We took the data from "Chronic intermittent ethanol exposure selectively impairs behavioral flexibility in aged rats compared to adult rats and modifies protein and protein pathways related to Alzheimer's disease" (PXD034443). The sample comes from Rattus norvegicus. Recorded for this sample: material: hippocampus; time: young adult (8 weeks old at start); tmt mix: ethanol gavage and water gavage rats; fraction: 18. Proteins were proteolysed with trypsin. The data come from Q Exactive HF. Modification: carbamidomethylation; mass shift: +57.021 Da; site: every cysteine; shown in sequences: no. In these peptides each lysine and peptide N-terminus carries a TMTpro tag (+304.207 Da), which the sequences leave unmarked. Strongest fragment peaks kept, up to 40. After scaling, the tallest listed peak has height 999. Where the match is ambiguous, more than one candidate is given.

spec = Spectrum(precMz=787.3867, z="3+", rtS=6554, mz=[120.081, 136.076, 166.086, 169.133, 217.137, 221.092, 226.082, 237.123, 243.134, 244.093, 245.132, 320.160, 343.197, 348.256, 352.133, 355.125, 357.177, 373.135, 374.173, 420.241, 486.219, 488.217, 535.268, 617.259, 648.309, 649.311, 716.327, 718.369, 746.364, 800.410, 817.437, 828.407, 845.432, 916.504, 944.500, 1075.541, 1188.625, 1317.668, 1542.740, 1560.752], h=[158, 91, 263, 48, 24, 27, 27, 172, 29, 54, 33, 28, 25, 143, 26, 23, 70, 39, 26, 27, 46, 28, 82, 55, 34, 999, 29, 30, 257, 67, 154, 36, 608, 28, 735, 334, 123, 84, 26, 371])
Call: DDNPVVMLENELMYGVAF
How sure: secure, 99%
Modifications: only the fixed ones; Error: -0.8 ppm; Bonds covered: 12 of 17; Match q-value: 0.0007; From protein: Pyruvate dehydrogenase E1 component subunit beta, mitochondrial (Pdhb, P49432); Precursor neutral mass: 2359.138 Da; Specificity: one end was not made by the enzyme; Residues whose order the peaks leave open: N10-E11, L12-V16
Ion assignments: 166.09 y1+, 237.12 y2+, 420.24 b1+, 535.27 b2+, 649.31 b3+, 746.36 b4+, 845.43 b5+, 944.50 b6+, 1075.54 b7+, 1188.63 b8+, 1317.67 b9+, 1560.75 b11+, 828.41 b5-NH3+, 1542.74 b11-H2O+, 718.37 a4+, 817.44 a5+, 916.50 a6+, 217.14 int(ML-CO), 221.09 int(YG), 226.08 int(EN-H2O), 243.13 int(LE), 244.09 int(EN), 245.13 int(ML), 320.16 int(YGV), 352.13 int(MYG), 355.13 int(ENE-H2O), 357.18 int(LEN), 373.14 int(ENE), 374.17 int(MLE), 486.22 int(LENE), 488.22 int(MLEN), 120.08 imm(F), 136.08 imm(Y)